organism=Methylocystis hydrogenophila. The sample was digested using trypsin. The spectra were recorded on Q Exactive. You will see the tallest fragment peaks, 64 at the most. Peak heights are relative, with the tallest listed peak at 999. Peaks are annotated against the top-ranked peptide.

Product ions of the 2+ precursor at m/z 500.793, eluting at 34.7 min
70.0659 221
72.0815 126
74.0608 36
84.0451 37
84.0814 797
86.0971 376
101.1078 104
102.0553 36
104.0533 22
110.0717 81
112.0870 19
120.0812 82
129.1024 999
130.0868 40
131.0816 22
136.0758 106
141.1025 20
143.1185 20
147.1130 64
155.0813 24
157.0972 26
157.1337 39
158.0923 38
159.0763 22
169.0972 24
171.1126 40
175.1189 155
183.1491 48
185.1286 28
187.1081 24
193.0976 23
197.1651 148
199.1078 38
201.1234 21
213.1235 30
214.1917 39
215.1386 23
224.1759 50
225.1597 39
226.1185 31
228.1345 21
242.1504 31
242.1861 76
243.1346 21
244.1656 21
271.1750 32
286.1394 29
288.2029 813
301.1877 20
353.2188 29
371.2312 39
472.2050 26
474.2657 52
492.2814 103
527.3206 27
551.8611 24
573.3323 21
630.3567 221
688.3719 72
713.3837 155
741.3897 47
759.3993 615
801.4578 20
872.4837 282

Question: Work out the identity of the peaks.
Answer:
mz,ion
129.1024,int GV-CO
288.2029,y(2)+
84.0814,imm(K-NH3)
759.3993,y(7)+
86.0971,imm(L/I)
872.4837,y(8)+
630.3567,y(6)+
175.1189,y(1)+
713.3837,b(7)+
72.0815,imm(V)
101.1078,a(1)+
492.2814,precursor-NH3++
242.1861,b(2)+
474.2657,y(4)+
224.1759,b(2)-H2O+
741.3897,y(7)-H2O+
171.1126,int VA
225.1597,b(2)-NH3+
214.1917,a(2)+
371.2312,b(3)+
158.0923,y(1)-NH3+
84.0451,imm(E-H2O)
102.0553,imm(E)
271.1750,y(2)-NH3+
286.1394,int EGV
353.2188,b(3)-H2O+
527.3206,b(5)+
157.0972,int GV
215.1386,int IE-CO
573.3323,y(5)+
243.1346,int IE
228.1345,int GVA
143.1185,int VA-CO
112.0870,imm(R-NH3)

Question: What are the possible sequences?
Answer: KIEGVADLR
Confidence in the match: almost certain

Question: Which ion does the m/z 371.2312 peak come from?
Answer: The peak at m/z 371.2312 is b(3)+: the first 3 residues (KIE), charge 1+.

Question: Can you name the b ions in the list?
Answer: b2, b3, b5 and b7.

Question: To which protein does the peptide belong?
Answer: DNA gyrase subunit A (gyrA, A0ABX6ED46, Methylocystis rosea), residues 294 to 302.